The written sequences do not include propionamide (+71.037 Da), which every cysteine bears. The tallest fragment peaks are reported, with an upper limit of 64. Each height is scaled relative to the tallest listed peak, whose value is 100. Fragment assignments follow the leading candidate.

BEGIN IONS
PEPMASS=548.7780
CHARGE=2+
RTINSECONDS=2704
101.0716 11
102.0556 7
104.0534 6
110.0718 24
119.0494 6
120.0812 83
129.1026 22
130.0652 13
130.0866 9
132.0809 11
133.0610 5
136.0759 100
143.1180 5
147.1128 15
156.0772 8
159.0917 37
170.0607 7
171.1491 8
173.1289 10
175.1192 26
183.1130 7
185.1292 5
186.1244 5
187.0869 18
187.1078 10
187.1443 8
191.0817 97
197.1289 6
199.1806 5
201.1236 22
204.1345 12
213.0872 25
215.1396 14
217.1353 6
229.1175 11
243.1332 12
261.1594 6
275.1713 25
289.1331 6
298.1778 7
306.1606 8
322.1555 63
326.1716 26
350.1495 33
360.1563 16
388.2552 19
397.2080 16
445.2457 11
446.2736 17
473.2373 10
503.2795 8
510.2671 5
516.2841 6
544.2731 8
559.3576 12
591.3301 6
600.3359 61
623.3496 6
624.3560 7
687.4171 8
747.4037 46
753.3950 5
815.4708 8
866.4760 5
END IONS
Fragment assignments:
m/z 147.1128: y1+
m/z 204.1345: y2+
m/z 275.1713: y3+
m/z 388.2552: y4+
m/z 503.2795: y5+
m/z 600.3359: y6+
m/z 747.4037: y7+
m/z 350.1495: b2+
m/z 129.1026: y1-H2O+
m/z 130.0866: y1-NH3+
m/z 186.1244: y2-H2O+
m/z 187.1078: y2-NH3+
m/z 322.1555: a2+
m/z 185.1292: int(IA)
m/z 201.1236: int(DI-CO)
m/z 213.0872: int(PD)
m/z 229.1175: int(DI)
m/z 326.1716: int(PDI)
m/z 360.1563: int(FPD)
m/z 397.2080: int(PDIA)
m/z 473.2373: int(FPDI)
m/z 120.0812: immonium F
m/z 136.0759: immonium Y
m/z 159.0917: immonium W
Top candidate: YWFPDIAGK - 99%
Elemental formula: C55H73N11O13 | Monoisotopic mass: 1095.5389 Da | Precursor error: +2.3 ppm | Share of listed intensity explained: 60% | Residues the ladder does not order: Y1-W2

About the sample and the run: Protein cleavage by trypsin. Note that the instrument was Q Exactive.